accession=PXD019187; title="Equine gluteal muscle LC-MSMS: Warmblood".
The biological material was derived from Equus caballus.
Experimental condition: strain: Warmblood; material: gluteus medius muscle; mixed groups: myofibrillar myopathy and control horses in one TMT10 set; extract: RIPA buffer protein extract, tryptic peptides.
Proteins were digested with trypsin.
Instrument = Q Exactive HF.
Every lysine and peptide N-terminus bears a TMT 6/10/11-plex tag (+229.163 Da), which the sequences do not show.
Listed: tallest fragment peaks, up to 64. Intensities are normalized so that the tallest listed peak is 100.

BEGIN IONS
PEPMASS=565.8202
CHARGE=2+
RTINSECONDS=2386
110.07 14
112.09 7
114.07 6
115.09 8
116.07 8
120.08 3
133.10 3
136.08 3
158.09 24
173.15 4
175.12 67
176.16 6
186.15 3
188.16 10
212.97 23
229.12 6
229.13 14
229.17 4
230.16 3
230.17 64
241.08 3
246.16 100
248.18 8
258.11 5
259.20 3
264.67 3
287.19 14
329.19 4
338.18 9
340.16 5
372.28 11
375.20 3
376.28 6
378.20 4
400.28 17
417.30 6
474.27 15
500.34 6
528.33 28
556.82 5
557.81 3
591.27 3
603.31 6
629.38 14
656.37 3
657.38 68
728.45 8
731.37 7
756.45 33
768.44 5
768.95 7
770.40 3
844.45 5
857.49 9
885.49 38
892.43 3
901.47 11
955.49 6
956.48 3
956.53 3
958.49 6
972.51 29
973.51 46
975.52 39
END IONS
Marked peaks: 175.12: y1 +R; 246.16: y2 +A; 375.20: y3 +E; 474.27: y4 +V; 603.31: y5 +E; 731.37: y6 +Q; 844.45: y7 +L; 287.19: b1 +G; 400.28: b2 +L; 528.33: b3 +Q; 657.38: b4 +E; 756.45: b5 +V; 885.49: b6 +E; 956.53: b7 +A; 158.09: y1-NH3; 229.13: y2-NH3; 259.20: a1; 372.28: a2; 500.34: a3; 629.38: a4; 728.45: a5; 857.49: a6; 556.82: precursor-H2O 2+; 229.12: int(EV); 258.11: int(QE); 112.09: imm. R-NH3; 230.17: intact tag
Suggested sequence: GLQEVEAR
Confidence: secure
Intensity explained: 65%
Bond coverage: 7 of 7
Observed mass: 1129.626 Da
Order not shown by the fragments: none